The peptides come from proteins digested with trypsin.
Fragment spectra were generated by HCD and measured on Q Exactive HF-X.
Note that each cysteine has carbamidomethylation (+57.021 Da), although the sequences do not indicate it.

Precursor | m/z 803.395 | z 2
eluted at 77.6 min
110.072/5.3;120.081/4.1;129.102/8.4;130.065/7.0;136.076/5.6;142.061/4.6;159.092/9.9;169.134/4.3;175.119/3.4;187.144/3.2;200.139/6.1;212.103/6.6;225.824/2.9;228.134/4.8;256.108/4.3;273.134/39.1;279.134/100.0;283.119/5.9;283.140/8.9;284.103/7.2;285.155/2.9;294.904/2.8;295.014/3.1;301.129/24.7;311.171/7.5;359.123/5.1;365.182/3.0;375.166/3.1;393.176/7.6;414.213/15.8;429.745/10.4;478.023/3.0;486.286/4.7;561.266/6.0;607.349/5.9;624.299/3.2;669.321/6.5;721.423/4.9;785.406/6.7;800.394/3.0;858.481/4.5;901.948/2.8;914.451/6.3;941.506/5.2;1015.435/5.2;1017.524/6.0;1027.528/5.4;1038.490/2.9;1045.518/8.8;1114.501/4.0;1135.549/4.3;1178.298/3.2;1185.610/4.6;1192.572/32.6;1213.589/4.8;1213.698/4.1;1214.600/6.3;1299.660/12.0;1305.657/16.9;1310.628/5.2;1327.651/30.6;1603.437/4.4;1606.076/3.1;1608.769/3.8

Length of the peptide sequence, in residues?
Length: 14 residues.

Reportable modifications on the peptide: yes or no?
None to report.

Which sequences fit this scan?
NWLGGTRPYPANPY - near certain

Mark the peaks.
y2: 279.134
y3: 393.176
y5: 561.266
y10: 1135.549
y11: 1192.572
y12: 1305.657
b2: 301.129
b3: 414.213
b7: 785.406
b9: 1045.518
b12: 1327.651
y3-H2O: 375.166
b2-H2O: 283.119
b2-NH3: 284.103
b12-NH3: 1310.628
a2: 273.134
a9: 1017.524
a12: 1299.660
NP internal: 212.103
LGG internal: 228.134
PAN internal: 283.140
imm(Y): 136.076
imm(W): 159.092

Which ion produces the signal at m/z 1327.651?
m/z 1327.651, ion b12, the first 12 residues (NWLGGTRPYPAN), charge 1+.

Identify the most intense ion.
The annotation at m/z 279.134 is y2, which stands for the last 2 residues (PY), charge 1+.

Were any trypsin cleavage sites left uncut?
There are none.

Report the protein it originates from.
Ribosomal protein S35, mitochondrial (A0A0F7SF63), residues 128 to 141.